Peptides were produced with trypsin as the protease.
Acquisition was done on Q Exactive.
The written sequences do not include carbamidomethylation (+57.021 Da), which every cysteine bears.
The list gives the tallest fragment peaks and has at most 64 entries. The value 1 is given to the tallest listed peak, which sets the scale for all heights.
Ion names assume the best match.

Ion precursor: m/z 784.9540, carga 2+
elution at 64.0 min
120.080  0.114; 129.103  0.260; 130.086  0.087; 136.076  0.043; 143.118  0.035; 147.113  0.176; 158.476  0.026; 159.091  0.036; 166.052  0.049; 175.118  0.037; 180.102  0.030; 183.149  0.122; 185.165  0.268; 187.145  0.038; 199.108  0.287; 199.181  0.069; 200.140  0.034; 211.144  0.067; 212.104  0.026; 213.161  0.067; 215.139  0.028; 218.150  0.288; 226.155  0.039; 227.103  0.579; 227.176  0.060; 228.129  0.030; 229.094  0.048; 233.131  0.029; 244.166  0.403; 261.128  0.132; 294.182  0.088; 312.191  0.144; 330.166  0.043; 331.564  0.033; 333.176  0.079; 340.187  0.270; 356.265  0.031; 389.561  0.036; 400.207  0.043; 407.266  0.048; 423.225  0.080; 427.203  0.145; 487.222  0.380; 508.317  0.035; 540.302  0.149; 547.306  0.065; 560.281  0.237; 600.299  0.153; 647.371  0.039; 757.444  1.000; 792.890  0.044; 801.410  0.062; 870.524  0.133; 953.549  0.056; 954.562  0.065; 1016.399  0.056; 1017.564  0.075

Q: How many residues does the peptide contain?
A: The peptide is 14 residues long.

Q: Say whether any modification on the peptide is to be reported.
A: Yes, the following: oxidation on M6.

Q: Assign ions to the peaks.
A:
m/z 129.10: y1-H2O
m/z 130.09: y1-NH3
m/z 147.11: y1
m/z 185.17: a2
m/z 200.14: y2-H2O
m/z 213.16: b2
m/z 218.15: y2
m/z 294.18: PLT-H2O internal
m/z 312.19: PLT internal
m/z 330.17: TID internal
m/z 333.18: y3
m/z 340.19: LPE internal
m/z 487.22: PEIM(ox) internal
m/z 540.30: PLTID internal
m/z 547.31: y5
m/z 757.44: y7
m/z 870.52: y8
m/z 1017.56: y9

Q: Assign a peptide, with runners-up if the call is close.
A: VLPEIM(ox)IPLTIDAK (0.99)

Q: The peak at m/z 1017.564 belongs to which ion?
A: m/z 1017.564 corresponds to y9, i.e. the last 9 residues (MIPLTIDAK), charge 1+.

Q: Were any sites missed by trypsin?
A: No missed cleavages.

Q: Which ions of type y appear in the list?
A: y1, y2, y3, y5, y7, y8 and y9.